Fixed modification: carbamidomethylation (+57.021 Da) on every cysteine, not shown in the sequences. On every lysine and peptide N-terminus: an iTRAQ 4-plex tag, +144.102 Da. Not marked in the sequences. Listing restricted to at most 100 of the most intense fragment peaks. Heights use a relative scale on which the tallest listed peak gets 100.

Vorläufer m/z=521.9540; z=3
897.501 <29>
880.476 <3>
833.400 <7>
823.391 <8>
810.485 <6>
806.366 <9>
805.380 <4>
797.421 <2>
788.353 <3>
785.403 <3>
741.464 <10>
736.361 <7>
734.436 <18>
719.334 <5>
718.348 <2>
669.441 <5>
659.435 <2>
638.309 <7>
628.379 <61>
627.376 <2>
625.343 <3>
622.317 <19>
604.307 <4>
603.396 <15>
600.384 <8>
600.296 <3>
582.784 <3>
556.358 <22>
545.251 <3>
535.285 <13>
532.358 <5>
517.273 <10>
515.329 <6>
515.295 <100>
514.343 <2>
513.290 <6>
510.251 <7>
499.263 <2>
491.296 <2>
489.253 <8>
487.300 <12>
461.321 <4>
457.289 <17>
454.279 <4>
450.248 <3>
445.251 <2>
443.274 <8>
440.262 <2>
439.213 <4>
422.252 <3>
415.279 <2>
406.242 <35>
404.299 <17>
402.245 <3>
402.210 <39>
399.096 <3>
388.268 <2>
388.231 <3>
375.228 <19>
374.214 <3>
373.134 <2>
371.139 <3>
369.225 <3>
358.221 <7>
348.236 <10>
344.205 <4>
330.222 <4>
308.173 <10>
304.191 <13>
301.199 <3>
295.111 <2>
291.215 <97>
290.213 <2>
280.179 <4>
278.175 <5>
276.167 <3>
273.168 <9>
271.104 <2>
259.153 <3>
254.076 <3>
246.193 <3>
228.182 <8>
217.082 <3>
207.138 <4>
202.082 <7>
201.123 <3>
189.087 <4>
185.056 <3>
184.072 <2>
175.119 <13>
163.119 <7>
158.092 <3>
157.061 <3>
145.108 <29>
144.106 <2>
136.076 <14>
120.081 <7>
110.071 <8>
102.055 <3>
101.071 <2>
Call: QELILSNSEDK - 99%
Elemental formula: C61[13C]6H114N16[15N]2O24
Intensity explained: 55%
Protein match: Coatomer subunit alpha (Copa, Q8CIE6)
Organism: Mus musculus
Order not shown by the fragments: none
Assigned peaks: b3 at 515.295, y1 at 291.215, b4 at 628.379, b2 at 402.210, y2 at 406.242, tag ion at 145.108, y4 at 622.317, y3 at 535.285, a3 at 487.300, b5 at 741.464, y3-18 at 517.273, b1 at 273.168, y6-17 at 806.366, a4 at 600.384, y6 at 823.391, internal SN at 202.082, y5 at 736.361, b6-18 at 810.485, y5-17 at 719.334, y4-18 at 604.307, internal SE-28 at 189.087, y6-18 at 805.380, y2-18 at 388.231, internal SE at 217.082, a2 at 374.214, internal LS at 201.123, Imm-E at 102.055, Imm-Q at 101.071, y5-18 at 718.348, internal SN-18 at 184.072

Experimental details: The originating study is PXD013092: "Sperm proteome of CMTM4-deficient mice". organism=Mus musculus. Sample details: material: sperm; itraq mix: Cmtm4 knockout and wild type. Proteolysis: trypsin. The instrument in this experiment was Q Exactive.